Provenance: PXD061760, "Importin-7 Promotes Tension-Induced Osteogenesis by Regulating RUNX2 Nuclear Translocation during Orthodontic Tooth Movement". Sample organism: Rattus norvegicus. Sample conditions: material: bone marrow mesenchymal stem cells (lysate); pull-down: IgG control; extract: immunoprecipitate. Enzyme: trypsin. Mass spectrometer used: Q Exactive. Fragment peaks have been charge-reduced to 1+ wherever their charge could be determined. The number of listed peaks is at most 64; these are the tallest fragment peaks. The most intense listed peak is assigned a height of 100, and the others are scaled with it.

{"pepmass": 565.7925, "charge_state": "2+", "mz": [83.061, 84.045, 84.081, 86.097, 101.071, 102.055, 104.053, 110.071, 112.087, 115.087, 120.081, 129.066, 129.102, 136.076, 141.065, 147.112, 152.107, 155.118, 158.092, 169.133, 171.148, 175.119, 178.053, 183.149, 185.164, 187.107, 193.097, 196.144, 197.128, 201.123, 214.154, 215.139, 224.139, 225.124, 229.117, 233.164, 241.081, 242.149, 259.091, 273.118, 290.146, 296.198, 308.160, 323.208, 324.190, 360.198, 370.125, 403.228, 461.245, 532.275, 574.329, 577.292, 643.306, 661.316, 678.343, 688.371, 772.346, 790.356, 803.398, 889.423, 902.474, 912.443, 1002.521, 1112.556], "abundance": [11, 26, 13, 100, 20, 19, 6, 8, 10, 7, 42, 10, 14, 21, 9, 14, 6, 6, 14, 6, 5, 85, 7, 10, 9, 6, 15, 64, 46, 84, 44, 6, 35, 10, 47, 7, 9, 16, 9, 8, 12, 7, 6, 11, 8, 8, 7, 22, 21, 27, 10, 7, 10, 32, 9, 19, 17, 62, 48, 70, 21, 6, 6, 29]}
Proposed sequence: QLVEEELDR (confidence 90%)
Modifications: none | Precursor error: +7.9 ppm | Share of listed intensity explained: 60% | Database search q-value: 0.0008 | Measured neutral mass: 1129.570 Da | Specificity: one end was not made by the enzyme | Residues the ladder does not order: none
Peak annotations: 84.045 E-H2O immonium | 86.097 L/I immonium | 101.071 a1 | 102.055 E immonium | 112.087 R-NH3 immonium | 158.092 y1-NH3 | 175.119 y1 | 201.123 VE-CO internal | 214.154 a2 | 224.139 b2-H2O | 225.124 b2-NH3 | 229.117 VE internal | 241.081 EE-H2O internal | 242.149 b2 | 259.091 EE internal | 273.118 y2-NH3 | 290.146 y2 | 323.208 b3-H2O | 324.190 b3-NH3 | 403.228 y3 | 532.275 y4 | 643.306 y5-H2O | 661.316 y5 | 772.346 y6-H2O | 790.356 y6 | 889.423 y7 | 1002.521 y8